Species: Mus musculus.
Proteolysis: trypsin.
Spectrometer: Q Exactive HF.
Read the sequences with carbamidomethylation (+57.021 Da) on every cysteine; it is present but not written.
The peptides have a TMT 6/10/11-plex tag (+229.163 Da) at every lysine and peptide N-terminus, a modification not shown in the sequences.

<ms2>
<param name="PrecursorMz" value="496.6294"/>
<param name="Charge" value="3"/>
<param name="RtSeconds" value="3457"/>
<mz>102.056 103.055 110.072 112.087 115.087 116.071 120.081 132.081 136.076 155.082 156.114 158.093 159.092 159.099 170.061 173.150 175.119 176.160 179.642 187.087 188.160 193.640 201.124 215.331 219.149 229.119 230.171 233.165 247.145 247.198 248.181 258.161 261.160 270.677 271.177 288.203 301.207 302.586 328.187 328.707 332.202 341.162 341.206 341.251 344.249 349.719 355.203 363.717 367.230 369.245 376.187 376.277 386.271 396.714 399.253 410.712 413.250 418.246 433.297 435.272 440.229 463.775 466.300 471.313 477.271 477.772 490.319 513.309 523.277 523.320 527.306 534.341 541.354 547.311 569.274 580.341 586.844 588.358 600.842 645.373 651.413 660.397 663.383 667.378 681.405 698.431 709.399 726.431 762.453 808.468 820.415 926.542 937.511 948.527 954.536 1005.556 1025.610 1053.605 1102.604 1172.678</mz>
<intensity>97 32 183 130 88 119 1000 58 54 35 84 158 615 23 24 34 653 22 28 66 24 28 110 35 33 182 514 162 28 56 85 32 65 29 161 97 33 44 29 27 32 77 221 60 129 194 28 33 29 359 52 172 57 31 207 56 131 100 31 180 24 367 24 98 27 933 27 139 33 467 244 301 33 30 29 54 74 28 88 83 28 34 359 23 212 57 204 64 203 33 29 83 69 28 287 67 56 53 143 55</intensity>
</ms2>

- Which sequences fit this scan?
  RPGWVEVFIR
Certainty: confident, 99%

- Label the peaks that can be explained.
  E immonium at 102.056 | R-NH3 immonium at 112.087 | F immonium at 120.081 | internal PG at 155.082 | y1-NH3+ at 158.093 | W immonium at 159.092 | y1+ at 175.119 | b1++ at 193.640 | internal VE-CO at 201.124 | internal VF-CO at 219.149 | internal VE at 229.119 | whole tag at 230.171 | internal FI-CO at 233.165 | internal VF at 247.145 | internal FI at 261.160 | b3++ at 270.677 | y2-NH3+ at 271.177 | y2+ at 288.203 | internal VEV at 328.187 | internal PGW at 341.162 | b4-NH3++ at 355.203 | b4++ at 363.717 | internal EVF at 376.187 | b1+ at 386.271 | b5++ at 413.250 | y3-NH3+ at 418.246 | y3+ at 435.272 | internal PGWV at 440.229 | b2-NH3+ at 466.300 | b6++ at 477.772 | b3-NH3+ at 523.320 | b7++ at 527.306 | y4+ at 534.341 | internal PGWVE at 569.274 | b8++ at 600.842 | y5-H2O+ at 645.373 | y5+ at 663.383 | a4+ at 698.431 | b4-NH3+ at 709.399 | b4+ at 726.431 | y6+ at 762.453 | b5-NH3+ at 808.468 | a6+ at 926.542 | b6-NH3+ at 937.511 | y7+ at 948.527 | b6+ at 954.536 | y8+ at 1005.556 | a7+ at 1025.610 | b7+ at 1053.605 | y9+ at 1102.604